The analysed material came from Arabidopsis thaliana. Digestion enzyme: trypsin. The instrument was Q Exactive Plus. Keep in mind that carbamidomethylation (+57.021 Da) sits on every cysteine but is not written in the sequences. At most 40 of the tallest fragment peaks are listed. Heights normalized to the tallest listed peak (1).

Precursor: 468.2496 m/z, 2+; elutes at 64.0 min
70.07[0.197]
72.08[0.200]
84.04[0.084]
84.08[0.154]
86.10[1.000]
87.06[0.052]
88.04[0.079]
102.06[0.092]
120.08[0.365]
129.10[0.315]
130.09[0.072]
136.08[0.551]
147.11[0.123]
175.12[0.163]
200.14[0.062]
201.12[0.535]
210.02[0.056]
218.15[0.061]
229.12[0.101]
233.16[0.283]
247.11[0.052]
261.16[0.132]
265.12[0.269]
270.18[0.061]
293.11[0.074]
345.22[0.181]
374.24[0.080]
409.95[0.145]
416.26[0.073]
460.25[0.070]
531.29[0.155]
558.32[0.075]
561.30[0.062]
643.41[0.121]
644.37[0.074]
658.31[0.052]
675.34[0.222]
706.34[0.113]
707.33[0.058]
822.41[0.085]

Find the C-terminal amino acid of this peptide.
Arginine, i.e. R.

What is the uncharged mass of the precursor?
Neutral mass = 2 × (m/z − 1.00728) = 934.485 Da.

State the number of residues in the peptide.
It contains 8 residues.

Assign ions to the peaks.
imm. V at 72.08, imm. L/I at 86.10, imm. N at 87.06, imm. F at 120.08, y1+ at 175.12, a2+ at 233.16, b2+ at 261.16, y3+ at 345.22, y4+ at 460.25, y5+ at 561.30, y6-NH3+ at 658.31, y6+ at 675.34, y7+ at 822.41

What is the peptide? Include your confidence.
- LFNTN(deam)AVR (99%)

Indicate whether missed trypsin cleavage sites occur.
Count: 0.

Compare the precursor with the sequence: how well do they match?
Since the calculated m/z is 468.2509, the error works out to -2.8 ppm.